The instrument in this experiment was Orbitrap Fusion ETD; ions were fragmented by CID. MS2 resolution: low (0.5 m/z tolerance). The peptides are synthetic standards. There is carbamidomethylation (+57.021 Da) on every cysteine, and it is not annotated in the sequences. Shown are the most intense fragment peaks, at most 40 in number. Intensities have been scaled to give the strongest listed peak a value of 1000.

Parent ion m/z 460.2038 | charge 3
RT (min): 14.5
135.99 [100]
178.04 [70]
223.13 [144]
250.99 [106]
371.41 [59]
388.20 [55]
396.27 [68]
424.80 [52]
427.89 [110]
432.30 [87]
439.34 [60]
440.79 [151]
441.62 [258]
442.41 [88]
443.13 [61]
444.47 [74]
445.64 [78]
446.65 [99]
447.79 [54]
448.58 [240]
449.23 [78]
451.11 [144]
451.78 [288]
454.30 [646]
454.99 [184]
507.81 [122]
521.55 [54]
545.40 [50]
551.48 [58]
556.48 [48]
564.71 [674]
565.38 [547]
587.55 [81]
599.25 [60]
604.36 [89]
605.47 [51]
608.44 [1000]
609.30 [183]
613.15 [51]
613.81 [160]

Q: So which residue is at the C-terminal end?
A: The residue is arginine (R).

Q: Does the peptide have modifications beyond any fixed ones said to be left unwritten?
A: No modification to report.

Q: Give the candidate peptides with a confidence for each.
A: YSNCLHYHER
Certainty: high, 99%
Alternative assignments: -

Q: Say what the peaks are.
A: 604.36 is y4; 427.89 is y6²⁺ +LH; 507.81 is y7²⁺ +C; 564.71 is y8²⁺ +N; 608.44 is y9²⁺ +S; 250.99 is b2 +YS; 388.20 is b6²⁺; 223.13 is a2; 454.30 is p-H2O³⁺; 135.99 is Y immonium